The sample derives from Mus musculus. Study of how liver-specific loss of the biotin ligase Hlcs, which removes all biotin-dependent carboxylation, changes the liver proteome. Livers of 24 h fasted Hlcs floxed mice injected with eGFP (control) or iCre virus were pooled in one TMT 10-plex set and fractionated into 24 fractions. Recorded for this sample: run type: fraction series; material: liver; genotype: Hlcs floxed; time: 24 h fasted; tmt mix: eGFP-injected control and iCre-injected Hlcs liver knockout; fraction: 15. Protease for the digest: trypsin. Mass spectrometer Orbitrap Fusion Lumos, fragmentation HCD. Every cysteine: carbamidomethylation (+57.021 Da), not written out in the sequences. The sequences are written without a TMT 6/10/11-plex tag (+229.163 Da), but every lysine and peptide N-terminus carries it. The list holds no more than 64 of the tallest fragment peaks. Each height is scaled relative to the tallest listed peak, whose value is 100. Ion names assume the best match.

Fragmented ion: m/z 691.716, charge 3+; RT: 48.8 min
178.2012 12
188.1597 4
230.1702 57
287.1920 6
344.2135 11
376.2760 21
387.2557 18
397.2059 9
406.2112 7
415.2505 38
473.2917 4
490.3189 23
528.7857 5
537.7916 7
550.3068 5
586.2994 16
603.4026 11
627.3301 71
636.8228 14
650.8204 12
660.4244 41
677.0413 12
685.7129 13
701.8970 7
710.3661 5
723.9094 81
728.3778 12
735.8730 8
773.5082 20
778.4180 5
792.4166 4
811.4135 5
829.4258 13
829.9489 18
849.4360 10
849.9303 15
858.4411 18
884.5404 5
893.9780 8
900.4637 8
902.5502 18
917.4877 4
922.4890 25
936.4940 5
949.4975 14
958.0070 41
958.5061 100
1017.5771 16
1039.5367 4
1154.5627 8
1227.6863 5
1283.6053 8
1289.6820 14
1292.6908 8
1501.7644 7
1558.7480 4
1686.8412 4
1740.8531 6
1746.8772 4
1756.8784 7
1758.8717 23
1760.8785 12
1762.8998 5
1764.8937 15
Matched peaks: whole tag (230.17), b1 (287.19), b2 (344.21), y1 (376.28), y5²⁺ (387.26), b3 (415.25), y2-NH3 (473.29), y2 (490.32), b9²⁺ (528.79), b10²⁺ (586.30), y3 (603.40), b5 (627.33), b11²⁺ (650.82), y4 (660.42), p-H2O³⁺ (685.71), b6-H2O (710.37), y11²⁺ (723.91), b6 (728.38), b13²⁺ (735.87), y5 (773.51), b14²⁺ (792.42), b7-H2O (811.41), b7 (829.43), y13²⁺ (829.95), b15²⁺ (849.44), b15²⁺ iso1 (849.93), y6-H2O (884.54), y15²⁺ (893.98), b8 (900.46), y6 (902.55), y7 (1017.58), b9-NH3 (1039.54), b10-NH3 (1154.56), y9-NH3 (1227.69), b11-NH3 (1283.61)
Proposed peptides:
1. GGAPDTTARDELGLNK, probability 99%
Modifications: only the fixed ones
Calculated mass: 2072.1268 Da
Intensity explained: 61%
Bond coverage: 14 of 15
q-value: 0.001
Protein match: Carbamoyl-phosphate synthase [ammonia], mitochondrial (Cps1, Q8C196)
Organism: Mus musculus
Peptide ends: one end was not made by the enzyme
Order not shown by the fragments: P4-D5